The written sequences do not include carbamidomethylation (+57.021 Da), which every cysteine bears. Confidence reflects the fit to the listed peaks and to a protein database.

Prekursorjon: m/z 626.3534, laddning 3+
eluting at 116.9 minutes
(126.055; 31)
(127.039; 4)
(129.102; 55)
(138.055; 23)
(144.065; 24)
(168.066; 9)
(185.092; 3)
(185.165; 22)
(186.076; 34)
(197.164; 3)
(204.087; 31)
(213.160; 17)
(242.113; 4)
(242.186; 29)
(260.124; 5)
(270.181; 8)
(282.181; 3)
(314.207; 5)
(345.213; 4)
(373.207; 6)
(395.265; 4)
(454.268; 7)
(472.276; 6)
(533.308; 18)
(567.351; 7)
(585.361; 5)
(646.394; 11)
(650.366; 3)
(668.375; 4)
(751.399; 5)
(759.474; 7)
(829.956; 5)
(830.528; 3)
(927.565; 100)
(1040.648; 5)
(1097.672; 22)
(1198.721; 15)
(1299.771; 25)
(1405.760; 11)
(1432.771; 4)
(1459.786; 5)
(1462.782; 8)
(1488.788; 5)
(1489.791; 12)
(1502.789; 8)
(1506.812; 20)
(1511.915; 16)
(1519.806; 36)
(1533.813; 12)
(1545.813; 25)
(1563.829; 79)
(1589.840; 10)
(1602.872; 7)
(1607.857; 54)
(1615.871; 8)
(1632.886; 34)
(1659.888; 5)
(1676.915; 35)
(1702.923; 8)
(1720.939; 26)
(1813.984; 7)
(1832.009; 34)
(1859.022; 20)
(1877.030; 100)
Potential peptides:
1. VLTTGLPALISWIK + O-linked sugar of composition HexNAc1Hex1 (+365.132 Da) (site open) - strong, 90%
Observed mass: 1876.038 Da
Fragment matches:
* 533.31 = y4
* 646.39 = y5
* 759.47 = y6
* 927.57 = y8
* 1040.65 = y9
* 1097.67 = y10
* 1198.72 = y11
* 1299.77 = y12
* 213.16 = b2
* 314.21 = b3
* 472.28 = b5
* 585.36 = b6
* 129.10 = y1-H2O
* 242.19 = y2-H2O
* 454.27 = b5-H2O
* 567.35 = b6-H2O
* 185.17 = a2
* 138.06 = ox HexNAc fragment
* 144.07 = ox HexNAc fragment
* 168.07 = ox HexNAc-2H2O
* 186.08 = ox HexNAc-H2O
* 204.09 = ox HexNAc
* 1511.92 = Y0
* 242.11 = internal TTG-H2O
* 260.12 = internal TTG
* 282.18 = internal LPA
* 373.21 = internal LTTG
* 395.27 = internal LPAL
* 668.38 = internal PALISW

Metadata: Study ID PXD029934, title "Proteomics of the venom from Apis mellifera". Organism of origin: Apis mellifera. Conditions of this sample: material: crude venom. Enzyme used for proteolysis: trypsin. Source instrument: Q Exactive HF-X.